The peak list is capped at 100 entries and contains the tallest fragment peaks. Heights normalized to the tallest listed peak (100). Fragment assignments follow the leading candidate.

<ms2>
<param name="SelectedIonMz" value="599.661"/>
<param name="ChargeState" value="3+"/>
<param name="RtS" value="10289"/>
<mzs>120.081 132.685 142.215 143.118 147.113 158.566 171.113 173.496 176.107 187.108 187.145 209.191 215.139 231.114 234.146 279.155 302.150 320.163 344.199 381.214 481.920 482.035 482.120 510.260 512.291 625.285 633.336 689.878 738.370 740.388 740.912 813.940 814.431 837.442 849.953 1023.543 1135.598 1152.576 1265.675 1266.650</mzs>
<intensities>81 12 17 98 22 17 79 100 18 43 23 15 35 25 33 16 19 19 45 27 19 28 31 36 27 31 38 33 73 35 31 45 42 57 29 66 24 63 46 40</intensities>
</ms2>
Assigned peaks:
ion	m/z
imm(F)	120.081
a2	143.118
y1	147.113
b2	171.113
internal TL-CO	187.145
internal TL	215.139
y2	234.146
internal AFT-H2O	302.150
internal AFT	320.163
y3	381.214
y4	510.260
y5	625.285
y10²⁺	633.336
y11²⁺	689.878
y6	738.370
y13²⁺	813.940
y7	837.442
y8	1023.543
y9	1152.576
y10	1265.675
ID: VAFTLLEK[Carboxymethyl]VLDEFSK, probability 75%
Observed mass: 1795.961 Da

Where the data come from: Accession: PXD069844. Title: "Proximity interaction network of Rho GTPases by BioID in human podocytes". Sample species: Homo sapiens. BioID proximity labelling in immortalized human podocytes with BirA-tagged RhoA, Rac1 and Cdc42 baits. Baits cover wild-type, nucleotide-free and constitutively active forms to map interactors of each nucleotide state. Experimental condition: material: immortalized podocytes, streptavidin pulldown; treatment: BioID bait Rac1; genotype: nucleotide-free mutant. The digesting enzyme was trypsin. What were the spectra measured on? Orbitrap Fusion.